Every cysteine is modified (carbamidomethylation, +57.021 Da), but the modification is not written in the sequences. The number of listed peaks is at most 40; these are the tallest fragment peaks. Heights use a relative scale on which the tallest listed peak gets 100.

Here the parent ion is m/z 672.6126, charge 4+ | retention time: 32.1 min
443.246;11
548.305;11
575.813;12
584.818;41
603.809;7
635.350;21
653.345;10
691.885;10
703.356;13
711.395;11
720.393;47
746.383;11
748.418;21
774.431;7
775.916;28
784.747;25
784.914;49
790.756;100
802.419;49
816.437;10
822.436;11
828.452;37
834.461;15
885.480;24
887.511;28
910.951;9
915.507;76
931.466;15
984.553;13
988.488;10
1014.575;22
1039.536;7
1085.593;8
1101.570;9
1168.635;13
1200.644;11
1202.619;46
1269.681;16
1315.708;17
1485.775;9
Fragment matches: nothing assigned
Best hit: unidentified
Measured neutral mass: 2686.421 Da

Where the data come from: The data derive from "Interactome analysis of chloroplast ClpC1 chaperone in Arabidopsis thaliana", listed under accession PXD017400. This one is from Arabidopsis thaliana. Sample conditions: material: rosette leaf, StrepTactin affinity eluate. For digestion, trypsin was used. MS instrument: Q Exactive.